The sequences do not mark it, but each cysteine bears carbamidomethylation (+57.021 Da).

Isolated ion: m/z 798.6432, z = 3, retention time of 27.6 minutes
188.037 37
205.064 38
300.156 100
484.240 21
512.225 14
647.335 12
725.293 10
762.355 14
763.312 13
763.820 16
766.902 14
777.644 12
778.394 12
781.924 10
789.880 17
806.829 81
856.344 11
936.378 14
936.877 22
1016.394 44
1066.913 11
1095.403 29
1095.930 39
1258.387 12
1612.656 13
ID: GM(+15.99)GTCCVSGCGDINM(+15.99)DEENKK - 99%
Modifications: oxidation on M2 and oxidation on M15
Chemical formula: C89H148N28O39S5
Calculated monoisotopic mass: 2392.9062 Da
Backbone bonds with an ion: 10 of 20
Neutral mass: 2392.908 Da
Residues whose order the peaks leave open: G1-M2, C6-V7, G9-D12, N14-M15, E17-K21
Peak identities: 806.83 = y14++; 1016.39 = y17++; 205.06 = b2; 936.88 = y16++ 13C; 763.82 = y13++ 13C; 936.38 = y16++; 762.36 = y6; 512.23 = y8++; 1612.66 = y14; 763.31 = y13++; 1258.39 = b12; 647.34 = y5; 1066.91 = y18++

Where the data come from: Digestion: trypsin.